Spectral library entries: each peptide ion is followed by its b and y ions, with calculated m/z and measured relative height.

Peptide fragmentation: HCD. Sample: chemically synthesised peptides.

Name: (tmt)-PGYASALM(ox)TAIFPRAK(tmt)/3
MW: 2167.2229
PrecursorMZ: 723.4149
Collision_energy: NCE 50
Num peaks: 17
350.737 90 y4^2+
376.276 749 y1
384.244 480 b2
424.271 40 y5^2+
447.313 669 y2
516.332 320 y7^2+
547.308 769 b3
566.856 40 y8^2+
618.345 589 b4
700.467 330 y4
705.377 839 b5
776.414 999 b6
847.535 160 y5
889.498 300 b7
960.619 100 y6
1031.656 170 y7
1132.704 120 y8

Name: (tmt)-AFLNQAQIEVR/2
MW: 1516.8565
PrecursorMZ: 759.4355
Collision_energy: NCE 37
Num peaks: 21
175.119 709 y1
274.187 999 y2
301.207 819 b1
403.230 90 y3
448.276 749 b2
516.314 100 y4
535.801 10 y9^2+
561.360 480 b3
609.336 20 y10^2+
644.373 110 y5
675.403 400 b4
715.410 220 y6
803.461 460 b5
843.468 150 y7
874.498 490 b6
957.511 470 y8
1002.557 519 b7
1070.595 400 y9
1115.641 160 b8
1217.664 549 y10
1244.684 250 b9

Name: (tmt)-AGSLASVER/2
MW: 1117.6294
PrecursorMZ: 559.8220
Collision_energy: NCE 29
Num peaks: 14
175.119 999 y1
301.207 270 b1
304.162 40 y2
358.229 50 b2
445.261 40 b3
558.345 160 b4
561.299 40 y5
629.382 300 b5
674.383 40 y6
716.414 480 b6
761.415 100 y7
815.482 370 b7
818.437 310 y8
944.525 929 b8

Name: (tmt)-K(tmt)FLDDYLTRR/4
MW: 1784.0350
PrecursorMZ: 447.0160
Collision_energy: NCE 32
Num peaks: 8
175.119 125 y1
354.711 916 y5^2+
412.225 208 y6^2+
432.268 42 y3
481.807 250 b4^2+
537.648 83 b9^3+
539.321 999 b5^2+
620.853 125 b6^2+

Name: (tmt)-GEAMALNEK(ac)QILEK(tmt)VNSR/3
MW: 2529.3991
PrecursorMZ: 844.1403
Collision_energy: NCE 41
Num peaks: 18
175.119 400 y1
262.151 110 y2
287.192 230 b1
376.194 140 y3
416.234 589 b2
416.764 90 y5^2+
475.262 140 y4
487.271 679 b3
618.312 869 b4
689.349 999 b5
743.451 60 y10^2+
802.433 420 b6
832.520 150 y5
916.476 250 b7
961.563 120 y6
1045.519 260 b8
1074.647 200 y7
1315.790 60 y9

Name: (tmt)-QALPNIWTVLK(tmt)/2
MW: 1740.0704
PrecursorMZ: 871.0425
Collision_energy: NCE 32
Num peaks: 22
358.229 260 b1
376.276 270 y1
429.266 480 b2
489.360 220 y2
542.350 999 b3
588.428 120 y3
600.371 20 y8^2+
639.403 20 b4
656.913 10 y9^2+
689.476 150 y4
753.446 100 b5
866.530 160 b6
875.555 220 y5
988.639 50 y6
1052.609 70 b7
1102.682 40 y7
1153.657 60 b8
1199.735 839 y8
1252.725 60 b9
1312.819 110 y9
1365.809 70 b10
1383.856 120 y10

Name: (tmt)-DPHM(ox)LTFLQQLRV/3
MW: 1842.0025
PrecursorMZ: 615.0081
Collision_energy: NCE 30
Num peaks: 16
274.187 50 y2
290.158 210 b3^2+
345.197 999 b1
363.676 470 b4^2+
420.218 180 b5^2+
470.742 100 b6^2+
515.330 60 y4
579.309 130 b3
643.389 180 y5
701.387 80 y11^2+
749.914 310 y12^2+
756.473 150 y6
903.541 190 y7
1004.589 240 y8
1117.673 140 y9
1264.708 40 y10

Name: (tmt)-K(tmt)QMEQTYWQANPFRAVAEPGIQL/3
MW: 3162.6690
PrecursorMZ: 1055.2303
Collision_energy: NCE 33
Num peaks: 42
132.102 70 y1
260.160 410 y2
294.218 20 b1^2+
358.247 20 b2^2+
373.245 50 y3
423.767 40 b3^2+
430.266 10 y4
488.289 120 b4^2+
527.319 829 y5
552.318 170 b5^2+
587.428 140 b1
602.842 360 b6^2+
656.361 30 y6
684.373 509 b7^2+
715.487 60 b2
777.413 260 b8^2+
841.442 400 b9^2+
846.527 40 b3
876.961 190 b10^2+
933.982 160 b11^2+
975.570 90 b4
982.509 20 b12^2+
1053.605 20 y10
1056.043 70 b13^2+
1103.628 60 b5
1134.093 90 b14^2+
1169.612 100 b15^2+
1200.674 20 y11
1204.676 60 b6
1219.146 300 b16^2+
1254.665 290 b17^2+
1297.726 160 y12
1319.186 999 b18^2+
1367.739 80 b7
1396.223 380 b20^2+
1411.769 70 y13
1452.765 140 b21^2+
1482.806 60 y14
1553.819 20 b8
1610.865 20 y15
1681.877 10 b9
1866.957 20 b11

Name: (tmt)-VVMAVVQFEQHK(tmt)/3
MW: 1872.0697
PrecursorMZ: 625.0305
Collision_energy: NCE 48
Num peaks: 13
257.171 150 y2^2+
329.239 509 b1
376.276 699 y1
428.307 599 b2
513.335 270 y2
559.348 749 b3
630.385 999 b4
641.393 30 y3
729.453 420 b5
770.436 30 y4
828.521 80 b6
917.504 20 y5
956.580 20 b7